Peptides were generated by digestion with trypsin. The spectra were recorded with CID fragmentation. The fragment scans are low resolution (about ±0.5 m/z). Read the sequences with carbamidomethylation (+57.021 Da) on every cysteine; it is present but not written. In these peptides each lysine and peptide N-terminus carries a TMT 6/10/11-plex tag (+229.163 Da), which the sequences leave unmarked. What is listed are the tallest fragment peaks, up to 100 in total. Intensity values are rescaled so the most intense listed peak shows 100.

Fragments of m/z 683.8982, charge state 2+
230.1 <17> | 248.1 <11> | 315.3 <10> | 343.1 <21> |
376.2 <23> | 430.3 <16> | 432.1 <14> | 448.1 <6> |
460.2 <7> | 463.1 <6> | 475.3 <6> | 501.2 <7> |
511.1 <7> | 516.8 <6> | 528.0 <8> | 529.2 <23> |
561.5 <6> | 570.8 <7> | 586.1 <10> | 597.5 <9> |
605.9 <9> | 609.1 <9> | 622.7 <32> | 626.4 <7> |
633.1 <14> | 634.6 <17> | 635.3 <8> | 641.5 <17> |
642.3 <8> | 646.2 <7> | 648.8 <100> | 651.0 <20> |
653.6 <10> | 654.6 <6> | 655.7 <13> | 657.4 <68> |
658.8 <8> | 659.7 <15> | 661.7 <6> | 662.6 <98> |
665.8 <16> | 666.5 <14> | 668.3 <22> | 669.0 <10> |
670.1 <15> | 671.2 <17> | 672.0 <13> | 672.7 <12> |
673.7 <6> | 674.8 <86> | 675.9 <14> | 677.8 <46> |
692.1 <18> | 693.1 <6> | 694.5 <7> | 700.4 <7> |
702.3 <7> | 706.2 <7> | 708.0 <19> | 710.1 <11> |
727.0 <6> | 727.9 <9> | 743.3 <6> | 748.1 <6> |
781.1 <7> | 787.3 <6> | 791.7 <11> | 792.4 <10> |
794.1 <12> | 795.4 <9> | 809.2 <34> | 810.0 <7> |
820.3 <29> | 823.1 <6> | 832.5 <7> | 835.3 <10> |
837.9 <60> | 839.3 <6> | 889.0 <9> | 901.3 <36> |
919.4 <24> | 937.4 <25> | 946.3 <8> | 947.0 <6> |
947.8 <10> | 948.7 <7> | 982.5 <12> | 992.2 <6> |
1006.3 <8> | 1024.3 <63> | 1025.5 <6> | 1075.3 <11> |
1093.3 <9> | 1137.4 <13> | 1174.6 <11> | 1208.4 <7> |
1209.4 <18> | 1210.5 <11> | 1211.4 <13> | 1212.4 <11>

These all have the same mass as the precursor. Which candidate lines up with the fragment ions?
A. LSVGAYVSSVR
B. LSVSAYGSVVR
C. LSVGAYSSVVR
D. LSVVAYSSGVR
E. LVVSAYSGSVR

Candidate A. A count of matched b and y ions gives 14 for A, 9 for B, 12 for C, 7 for D and 6 for E.

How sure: very high, 99%
Assignments:
- 674.8: precursor-H2O(2+)
- 657.4: b5
- 1024.3: y10
- 901.3: b7-H2O
- 820.3: b6
- 937.4: y9
- 919.4: b7
- 529.2: b3
- 343.1: b1
- 430.3: b2
- 710.1: y6
- 1174.6: b10-H2O
- 586.1: b4
- 315.3: a1
- 501.2: a3
- 511.1: b3-H2O
- 1025.5: y10 M+1
- 448.1: y4